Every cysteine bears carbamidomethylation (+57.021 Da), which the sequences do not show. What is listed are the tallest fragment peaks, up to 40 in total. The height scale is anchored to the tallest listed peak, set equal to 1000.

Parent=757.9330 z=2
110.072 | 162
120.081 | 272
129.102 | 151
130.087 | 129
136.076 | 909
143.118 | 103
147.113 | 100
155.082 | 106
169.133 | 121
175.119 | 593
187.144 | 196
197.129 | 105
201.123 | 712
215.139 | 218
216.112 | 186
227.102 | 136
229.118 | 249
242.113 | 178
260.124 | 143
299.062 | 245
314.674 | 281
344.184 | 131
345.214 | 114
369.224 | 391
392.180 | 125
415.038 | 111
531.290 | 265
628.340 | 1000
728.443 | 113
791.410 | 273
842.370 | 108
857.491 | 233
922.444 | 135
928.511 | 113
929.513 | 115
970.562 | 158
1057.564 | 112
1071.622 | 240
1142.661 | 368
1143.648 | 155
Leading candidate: TTGIATIEVFLPPR
Probability: 99%
Formula: C70H115N17O20 | Precursor error: +0.7 ppm | Bond coverage: 8 of 13 | Protein match: NEDD8 ultimate buster 1 (Nub1, P54729) | Position in protein: 79-92 | Taxon: Mus musculus
Labelled peaks: 120.081 imm. F; 175.119 y1; 242.113 b3-H2O; 260.124 b3; 344.184 int(TIE); 369.224 y3; 728.443 y6; 857.491 y7; 970.562 y8; 1071.622 y9; 1142.661 y10

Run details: Taxon: Mus musculus. Conditions of this sample: strain: C57BL/6; material: jejunum enterocytes. Peptides were generated by digestion with trypsin. The peptide ions were fragmented by HCD.